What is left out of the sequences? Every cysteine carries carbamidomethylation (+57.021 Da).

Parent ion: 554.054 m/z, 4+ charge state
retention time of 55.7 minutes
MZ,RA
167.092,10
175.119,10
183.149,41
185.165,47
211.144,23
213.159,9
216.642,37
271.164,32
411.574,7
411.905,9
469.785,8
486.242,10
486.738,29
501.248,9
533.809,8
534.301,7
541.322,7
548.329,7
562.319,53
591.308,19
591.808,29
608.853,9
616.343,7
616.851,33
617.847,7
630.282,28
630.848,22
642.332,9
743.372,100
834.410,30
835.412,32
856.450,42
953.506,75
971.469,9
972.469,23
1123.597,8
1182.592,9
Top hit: RRLDVNIAQGHPIIEYYR (confidence 0.99)
Matched intensity: 54%; Backbone bonds with an ion: 10 of 17; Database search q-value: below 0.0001; Organism: Streptococcus mutans; Measured neutral mass: 2212.187 Da; Order not shown by the fragments: R1-D4, V5-A8
Labelled peaks: y1 = 175.119; int. PI-CO = 183.149; int. PI = 211.144; b4^2 = 271.164; b8^2 = 469.785; y3 = 501.248; b9^2 = 533.809; b4 = 541.322; b10^2 = 562.319; y4 = 630.282; b11^2 = 630.848; y5 = 743.372; y6 = 856.450; y7 = 953.506

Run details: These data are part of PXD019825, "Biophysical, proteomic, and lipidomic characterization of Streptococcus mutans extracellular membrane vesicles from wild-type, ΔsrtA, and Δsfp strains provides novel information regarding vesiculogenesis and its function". The sample was sourced from Streptococcus mutans serotype C. Conditions of this sample: material: cytoplasmic membrane; medium: Terleckyj defined medium; genotype: sfp deletion. Enzyme: trypsin. Instrument for these spectra: Q Exactive HF.